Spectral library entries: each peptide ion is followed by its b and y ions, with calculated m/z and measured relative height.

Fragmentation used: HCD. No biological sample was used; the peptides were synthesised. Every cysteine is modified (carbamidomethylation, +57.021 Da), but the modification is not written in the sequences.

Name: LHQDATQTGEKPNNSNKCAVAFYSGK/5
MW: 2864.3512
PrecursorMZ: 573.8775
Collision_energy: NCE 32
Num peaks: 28
147.113 485 y1
204.134 527 y2
247.622 51 b4 2+
251.150 682 b2
283.140 176 b5 2+
291.166 513 y3
301.153 111 y5 2+
333.664 160 b6 2+
379.209 185 b3
448.217 100 b8 2+
454.230 502 y4
494.236 411 b4
565.273 999 b5
595.630 116 y16 3+
601.298 641 y5
657.651 339 y18 3+
666.321 421 b6
666.324 421 y12 2+
672.335 991 y6
675.313 157 b18 3+
691.334 787 y19 3+
723.346 142 y13 2+
771.404 289 y7
780.367 152 y14 2+
794.379 179 b7
828.894 296 y15 2+
842.441 263 y8
1002.471 225 y9

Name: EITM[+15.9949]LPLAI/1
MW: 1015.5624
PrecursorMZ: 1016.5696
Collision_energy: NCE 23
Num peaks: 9
413.276 802 y4
491.217 343 b4
526.360 133 y5
604.301 999 b5
673.395 47 y6
701.354 77 b6
774.443 96 y7
814.438 266 b7
885.475 814 b8

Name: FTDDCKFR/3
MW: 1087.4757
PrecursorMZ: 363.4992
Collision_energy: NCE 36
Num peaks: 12
175.119 605 y1
225.645 33 y3 2+
249.123 23 b2
305.660 394 y4 2+
322.187 999 y2
363.174 102 y5 2+
420.687 87 y6 2+
450.282 556 y3
471.211 11 y7 2+
610.313 667 y4
725.340 386 y5
840.367 189 y6

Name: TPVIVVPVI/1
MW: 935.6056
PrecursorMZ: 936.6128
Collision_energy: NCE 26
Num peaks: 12
199.108 8 b2
231.170 5 y2
298.176 93 b3
328.223 136 y3
411.260 213 b4
427.292 82 y4
510.329 857 b5
526.360 10 y5
609.397 999 b6
639.444 6 y6
706.450 29 b7
805.518 45 b8

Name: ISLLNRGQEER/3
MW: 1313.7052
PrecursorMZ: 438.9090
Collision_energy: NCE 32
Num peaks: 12
175.119 76 y1
201.123 77 b2
304.162 123 y2
314.207 7 b3
387.696 10 y6 2+
433.204 7 y3
444.718 66 y7 2+
501.260 175 y8 2+
557.802 389 y9 2+
561.263 5 y4
601.318 999 y10 2+
618.284 48 y5